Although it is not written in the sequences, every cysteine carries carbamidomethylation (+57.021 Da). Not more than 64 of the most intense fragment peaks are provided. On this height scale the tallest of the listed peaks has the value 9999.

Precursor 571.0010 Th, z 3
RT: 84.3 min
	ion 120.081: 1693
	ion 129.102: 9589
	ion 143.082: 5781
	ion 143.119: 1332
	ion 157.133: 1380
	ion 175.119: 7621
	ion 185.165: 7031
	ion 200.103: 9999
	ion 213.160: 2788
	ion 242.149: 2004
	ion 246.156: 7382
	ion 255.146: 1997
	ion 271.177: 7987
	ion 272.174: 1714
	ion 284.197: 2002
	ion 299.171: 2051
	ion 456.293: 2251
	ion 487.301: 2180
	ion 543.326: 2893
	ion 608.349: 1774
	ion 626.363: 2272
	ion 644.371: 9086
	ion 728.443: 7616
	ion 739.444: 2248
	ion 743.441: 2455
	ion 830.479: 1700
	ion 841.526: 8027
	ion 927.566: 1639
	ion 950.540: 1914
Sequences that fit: {"ARSPLTLAASVTSALPR": 0.99}
Elemental formula: C74H131N23O23 | Error: +1.4 ppm | Stretches of unproven order: A1-T6, A14-L15
Explained peaks:
| m/z | ion |
|---|---|
| 175.119 | y1 |
| 255.146 | y2-17 |
| 272.174 | y2 |
| 456.293 | y4 |
| 543.326 | y5 |
| 608.349 | b6-18 |
| 626.363 | b6 |
| 644.371 | y6 |
| 739.444 | b7 |
| 743.441 | y7 |
| 830.479 | y8 |
| 950.540 | b10-18 |
Looks chimeric with: AAGVLGAIGAIAR, 2+, precursor 570.35. Ions: b2 143.082, b3 200.103, y2 246.156, b4 299.171, y5 487.301, y8 728.443, y9 841.526

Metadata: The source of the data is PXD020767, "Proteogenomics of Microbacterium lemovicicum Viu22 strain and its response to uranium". The sample was prepared from Microbacterium sp. LEw-1055. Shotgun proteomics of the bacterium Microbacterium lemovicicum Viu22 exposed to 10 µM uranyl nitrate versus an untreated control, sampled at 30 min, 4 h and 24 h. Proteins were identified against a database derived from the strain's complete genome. Digestion enzyme: trypsin. Spectra were acquired on Q Exactive HF.